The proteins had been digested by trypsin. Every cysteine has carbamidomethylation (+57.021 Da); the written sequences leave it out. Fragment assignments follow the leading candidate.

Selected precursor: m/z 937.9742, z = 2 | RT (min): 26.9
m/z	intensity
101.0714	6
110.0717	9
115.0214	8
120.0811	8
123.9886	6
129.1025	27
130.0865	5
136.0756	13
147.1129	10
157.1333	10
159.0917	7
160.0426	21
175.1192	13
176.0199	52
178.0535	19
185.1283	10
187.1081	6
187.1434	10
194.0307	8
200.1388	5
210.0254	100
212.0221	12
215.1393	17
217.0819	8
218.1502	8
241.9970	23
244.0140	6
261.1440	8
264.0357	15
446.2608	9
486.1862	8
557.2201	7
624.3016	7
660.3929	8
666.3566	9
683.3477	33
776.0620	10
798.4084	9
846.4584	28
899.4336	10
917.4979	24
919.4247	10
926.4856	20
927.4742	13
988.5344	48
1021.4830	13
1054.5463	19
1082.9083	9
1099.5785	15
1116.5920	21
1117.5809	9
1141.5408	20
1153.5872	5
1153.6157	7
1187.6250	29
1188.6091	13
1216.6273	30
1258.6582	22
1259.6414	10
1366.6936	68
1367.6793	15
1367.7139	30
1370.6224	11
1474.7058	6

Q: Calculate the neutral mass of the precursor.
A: Mass (neutral) 1873.934 Da, computed as (m/z − 1.00728) × 2.

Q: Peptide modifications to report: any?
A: Nope.

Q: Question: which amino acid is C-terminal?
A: That is lysine (K).

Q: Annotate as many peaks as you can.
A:
147.1129	y1 +K
218.1502	y2 +A
446.2608	y4 +EV
660.3929	y6 +TL
846.4584	y8 +GE
917.4979	y9 +A
988.5344	y10 +A
1116.5920	y11 +Q
1187.6250	y12 +A
1258.6582	y13 +A
185.1283	b2 +AI
129.1025	y1-H2O
130.0865	y1-NH3
200.1388	y2-H2O
157.1333	a2
101.0714	imm(Q)

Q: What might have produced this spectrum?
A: {"AISESEAAQAAGETLEVAK": "very high"}